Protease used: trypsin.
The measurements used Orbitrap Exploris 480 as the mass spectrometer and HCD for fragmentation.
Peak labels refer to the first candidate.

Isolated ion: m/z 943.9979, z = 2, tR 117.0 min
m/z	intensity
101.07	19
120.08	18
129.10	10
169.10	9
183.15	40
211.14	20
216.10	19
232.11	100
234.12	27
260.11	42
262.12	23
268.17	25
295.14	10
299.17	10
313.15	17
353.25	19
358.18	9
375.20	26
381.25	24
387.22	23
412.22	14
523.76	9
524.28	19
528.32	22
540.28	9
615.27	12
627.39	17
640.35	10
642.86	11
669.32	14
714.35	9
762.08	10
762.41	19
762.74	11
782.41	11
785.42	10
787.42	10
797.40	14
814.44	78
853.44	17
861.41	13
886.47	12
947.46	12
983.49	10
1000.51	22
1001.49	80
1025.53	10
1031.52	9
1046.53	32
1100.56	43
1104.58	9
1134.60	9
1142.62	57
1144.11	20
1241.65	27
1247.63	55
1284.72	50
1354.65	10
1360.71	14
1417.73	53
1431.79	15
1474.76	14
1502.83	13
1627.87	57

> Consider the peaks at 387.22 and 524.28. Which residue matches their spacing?
That is a gap of 137.06, so it matches histidine (H) (residue mass 137.06).

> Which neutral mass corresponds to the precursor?
Take the m/z, subtract 1.00728, multiply what remains by 2, and you get 1885.981 Da.

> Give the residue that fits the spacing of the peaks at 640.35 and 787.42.
The gap amounts to 147.07; the matching residue is phenylalanine (F) at residue mass 147.07.

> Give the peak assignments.
387.22 = y4; 524.28 = y5 +H; 797.40 = y7 +C[+57.0215]I; 1001.49 = y9 +GF; 1100.56 = y10 +V; 1247.63 = y11 +F; 1360.71 = y12 +L; 1417.73 = y13 +G; 1627.87 = y15 +PI; 814.44 = y15^2; 260.11 = b2 +C[+57.0215]V; 640.35 = b6; 787.42 = b7 +F; 232.11 = a2; 183.15 = int PI-28; 211.14 = int PI; 268.17 = int PIG; 381.25 = int PIGL; 528.32 = int PIGLF; 627.39 = int PIGLFV; 120.08 = immonium F

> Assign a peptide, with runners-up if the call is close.
C[+57.0215]VPIGLFVGFC[+57.0215]IHPTGL
P(correct): 0.90
Alternatives: none close

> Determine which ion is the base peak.
At m/z 232.11: a2, corresponding to the first 2 residues (CV), charge 1+, minus CO.

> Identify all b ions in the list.
b2, b6 and b7.

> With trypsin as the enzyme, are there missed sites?
None were missed.